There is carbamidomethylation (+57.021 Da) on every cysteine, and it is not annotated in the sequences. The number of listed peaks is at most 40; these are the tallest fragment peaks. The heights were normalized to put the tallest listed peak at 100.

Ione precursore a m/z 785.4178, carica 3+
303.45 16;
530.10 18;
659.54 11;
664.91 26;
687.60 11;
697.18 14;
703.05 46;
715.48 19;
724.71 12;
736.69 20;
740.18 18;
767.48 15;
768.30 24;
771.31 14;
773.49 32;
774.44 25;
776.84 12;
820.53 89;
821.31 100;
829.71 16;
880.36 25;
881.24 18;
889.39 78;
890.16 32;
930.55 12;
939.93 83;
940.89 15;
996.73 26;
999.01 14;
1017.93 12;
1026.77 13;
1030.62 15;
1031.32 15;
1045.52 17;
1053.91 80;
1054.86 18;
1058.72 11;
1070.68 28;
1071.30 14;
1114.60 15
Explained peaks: y2 +RK = 303.45 | y5 +QID = 659.54 | y7 +GL = 829.71 | y9 +TQ = 1058.72 | y9++ = 530.10 | y14++ = 820.53 | y15++ +H = 889.39 | y16++ +T = 939.93 | y18++ +DL = 1053.91 | y18+++ = 703.05 | y19+++ +T = 736.69 | b6 = 715.48 | y15-H2O++ = 880.36 | b18-H2O++ = 1017.93 | b18++ or a9 = 1026.77
Likeliest peptide: FTDLTHPELIETQGLQIDRK, 90%
Chemical formula: C104H168N28O34
Calculated mass: 2353.2278 Da
Mass error: +1.6 ppm
Intensity explained: 50%
Bond coverage: 9 of 19
Precursor neutral mass: 2353.232 Da

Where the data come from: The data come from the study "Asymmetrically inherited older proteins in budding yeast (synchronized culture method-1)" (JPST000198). Biological source: Saccharomyces cerevisiae. Conditions of this sample: material: daughter cells; treatment: alpha-factor synchronization; time: one cell cycle after G1 release; fraction: fraction 5. Digest: trypsin. The instrument in this experiment was LTQ Orbitrap. Fragment tolerance: 0.5 m/z.